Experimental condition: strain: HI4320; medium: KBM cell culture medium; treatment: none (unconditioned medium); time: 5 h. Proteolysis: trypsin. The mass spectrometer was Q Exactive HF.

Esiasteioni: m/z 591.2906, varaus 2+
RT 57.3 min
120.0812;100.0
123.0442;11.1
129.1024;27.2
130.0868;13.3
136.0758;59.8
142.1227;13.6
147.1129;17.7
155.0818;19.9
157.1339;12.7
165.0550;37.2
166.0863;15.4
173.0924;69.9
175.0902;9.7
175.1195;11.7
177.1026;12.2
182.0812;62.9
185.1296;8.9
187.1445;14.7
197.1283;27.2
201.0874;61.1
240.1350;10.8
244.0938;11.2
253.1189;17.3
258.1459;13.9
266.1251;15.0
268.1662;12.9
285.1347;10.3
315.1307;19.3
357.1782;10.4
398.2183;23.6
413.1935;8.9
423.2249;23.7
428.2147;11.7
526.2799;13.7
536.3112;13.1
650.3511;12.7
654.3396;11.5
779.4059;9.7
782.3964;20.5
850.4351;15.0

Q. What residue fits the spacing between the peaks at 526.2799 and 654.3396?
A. A difference of 128.0597 is observed; it matches glutamine (Q), residue mass 128.0586.

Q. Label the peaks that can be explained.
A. 182.0812 -> y1; 253.1189 -> y2; 398.2183 -> b3; 526.2799 -> b4; 654.3396 -> b5; 782.3964 -> b7; 413.1935 -> internal FHQ; 120.0812 -> immonium F; 136.0758 -> immonium Y

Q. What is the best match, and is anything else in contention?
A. IFHQQAGFAY (prob. 0.99)

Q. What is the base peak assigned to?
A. Identity of m/z 120.0812: immonium F - the immonium ion of phenylalanine.

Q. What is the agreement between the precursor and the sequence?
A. The calculated m/z is 591.2905, so the error is +0.1 ppm.

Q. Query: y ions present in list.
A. y1 and y2.

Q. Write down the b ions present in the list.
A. b3, b4, b5 and b7.